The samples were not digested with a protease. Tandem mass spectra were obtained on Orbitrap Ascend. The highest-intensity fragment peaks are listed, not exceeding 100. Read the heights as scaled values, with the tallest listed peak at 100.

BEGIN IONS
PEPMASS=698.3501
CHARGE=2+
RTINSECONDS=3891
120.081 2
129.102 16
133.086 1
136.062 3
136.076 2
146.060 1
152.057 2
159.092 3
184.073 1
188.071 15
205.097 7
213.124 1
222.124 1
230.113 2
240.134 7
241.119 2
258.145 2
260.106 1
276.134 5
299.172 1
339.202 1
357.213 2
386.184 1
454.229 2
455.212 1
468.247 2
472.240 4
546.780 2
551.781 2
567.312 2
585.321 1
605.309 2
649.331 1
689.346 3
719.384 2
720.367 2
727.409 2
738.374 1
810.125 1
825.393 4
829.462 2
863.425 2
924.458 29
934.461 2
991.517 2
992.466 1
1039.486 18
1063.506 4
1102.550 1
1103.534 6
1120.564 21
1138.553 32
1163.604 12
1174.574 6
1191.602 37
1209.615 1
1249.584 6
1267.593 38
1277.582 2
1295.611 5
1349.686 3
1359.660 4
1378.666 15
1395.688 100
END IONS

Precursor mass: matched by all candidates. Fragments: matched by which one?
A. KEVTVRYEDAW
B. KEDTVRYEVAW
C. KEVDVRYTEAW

It's C: KEVDVRYTEAW. The b and y ions that match come to 9 for A, 7 for B and 14 for C.

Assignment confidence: confident, 99%
Annotation: [(136.076, "immonium Y"), (159.092, "immonium W"), (205.097, "y1"), (240.134, "b2-H2O"), (241.119, "b2-NH3"), (258.145, "b2"), (276.134, "y2"), (339.202, "b3-H2O"), (357.213, "b3"), (454.229, "b4-H2O"), (455.212, "b4-NH3"), (472.240, "b4"), (551.781, "b9-H2O^2"), (689.346, "p-H2O^2"), (727.409, "b6"), (825.393, "y6"), (924.458, "y7"), (991.517, "b8"), (1039.486, "y8"), (1102.550, "b9-H2O"), (1103.534, "b9-NH3"), (1120.564, "b9"), (1138.553, "y9"), (1163.604, "a10"), (1174.574, "b10-NH3"), (1191.602, "b10"), (1249.584, "y10-H2O"), (1267.593, "y10"), (1395.688, "p")]